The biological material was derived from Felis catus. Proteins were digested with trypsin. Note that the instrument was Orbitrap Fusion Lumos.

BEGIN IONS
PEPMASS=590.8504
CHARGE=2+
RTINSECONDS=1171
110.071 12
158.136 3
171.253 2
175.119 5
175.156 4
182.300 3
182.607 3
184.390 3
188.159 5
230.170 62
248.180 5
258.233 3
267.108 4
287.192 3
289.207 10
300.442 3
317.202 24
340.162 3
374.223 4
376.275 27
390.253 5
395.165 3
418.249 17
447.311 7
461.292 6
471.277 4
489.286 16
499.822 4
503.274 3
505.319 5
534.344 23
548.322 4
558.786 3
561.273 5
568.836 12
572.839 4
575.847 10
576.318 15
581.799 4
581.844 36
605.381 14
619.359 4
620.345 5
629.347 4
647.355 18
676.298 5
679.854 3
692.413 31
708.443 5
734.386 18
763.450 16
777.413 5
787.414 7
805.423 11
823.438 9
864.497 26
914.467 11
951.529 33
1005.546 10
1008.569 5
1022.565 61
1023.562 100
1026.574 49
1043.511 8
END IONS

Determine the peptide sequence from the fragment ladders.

The precursor at m/z 590.8504, charge 2+, has a neutral mass of 1179.686 Da.

y series, read from the C-terminus, beginning at water plus a proton (19.018):
y1 376.275: +357.257 = K(+229.16)
y2 447.311: +71.036 = A
y3 534.344: +87.033 = S
y4 605.381: +71.037 = A
y5 692.413: +87.032 = S
y6 763.450: +71.037 = A
y7 864.497: +101.047 = T
Going from the last y ion to the whole peptide (MH+): 316.20 = S with the terminal +229.16

Series: b; read from: N-terminus; start: a proton (1.007):
b1 317.202: +316.195 = S with the terminal +229.16
b2 418.249: +101.047 = T
b3 489.286: +71.037 = A
b4 576.318: +87.032 = S
b5 647.355: +71.037 = A
b6 734.386: +87.031 = S
b7 805.423: +71.037 = A
End of the b ladder to MH+ - H2O: 357.26 = K(+229.16)

The peptide matched here is [TMT6plex]-STASASAK[TMT6plex]; its mass is calculated as 1179.686 Da.

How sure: confident, 99%
Assigned peaks:
| m/z | ion |
|---|---|
| 230.170 | cleaved tag |
| 289.207 | a1 |
| 317.202 | b1 |
| 376.275 | y1 |
| 390.253 | a2 |
| 418.249 | b2 |
| 447.311 | y2 |
| 461.292 | a3 |
| 471.277 | b3-H2O |
| 489.286 | b3 |
| 534.344 | y3 |
| 548.322 | a4 |
| 576.318 | b4 |
| 581.844 | prec-H2O^2 |
| 605.381 | y4 |
| 619.359 | a5 |
| 629.347 | b5-H2O |
| 647.355 | b5 |
| 692.413 | y5 |
| 734.386 | b6 |
| 763.450 | y6 |
| 787.414 | b7-H2O |
| 805.423 | b7 |
| 864.497 | y7 |